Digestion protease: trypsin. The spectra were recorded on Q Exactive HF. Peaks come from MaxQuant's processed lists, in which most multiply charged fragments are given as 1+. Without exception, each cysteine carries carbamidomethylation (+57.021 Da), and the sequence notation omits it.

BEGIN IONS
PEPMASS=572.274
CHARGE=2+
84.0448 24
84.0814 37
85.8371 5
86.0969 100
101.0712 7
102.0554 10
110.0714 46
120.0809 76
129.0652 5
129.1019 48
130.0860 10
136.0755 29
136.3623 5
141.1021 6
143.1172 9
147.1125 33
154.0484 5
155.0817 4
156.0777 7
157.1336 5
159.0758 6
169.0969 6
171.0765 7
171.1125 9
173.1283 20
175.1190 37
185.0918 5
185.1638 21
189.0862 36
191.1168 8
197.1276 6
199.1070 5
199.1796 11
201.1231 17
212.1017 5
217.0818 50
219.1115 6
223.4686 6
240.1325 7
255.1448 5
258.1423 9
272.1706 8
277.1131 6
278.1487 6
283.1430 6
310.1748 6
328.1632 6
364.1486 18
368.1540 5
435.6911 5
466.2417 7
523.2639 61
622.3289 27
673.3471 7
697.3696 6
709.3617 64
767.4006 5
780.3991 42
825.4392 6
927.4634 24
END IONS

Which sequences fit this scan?
* SEFASVGFSGR - 99%

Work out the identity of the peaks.
immonium E-H2O = 84.0448, immonium E = 102.0554, immonium F = 120.0809, int. AS = 159.0758, y1 = 175.1190, a2 = 189.0862, int. FA-CO = 191.1168, b2 = 217.0818, int. FA = 219.1115, int. ASV-H2O = 240.1325, int. ASV = 258.1423, b3 = 364.1486, y4 = 466.2417, y5 = 523.2639, y6 = 622.3289, y7 = 709.3617, y8 = 780.3991, y9 = 927.4634

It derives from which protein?
DUF1682 domain-containing protein (BJF96_g9128, A0A2J8EDF4), residues 118 to 128.

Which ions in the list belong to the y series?
y1, y4, y5, y6, y7, y8 and y9.

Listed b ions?
b2 and b3.

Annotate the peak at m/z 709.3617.
At m/z 709.3617 the ion is y7, which denotes the last 7 residues (SVGFSGR), charge 1+.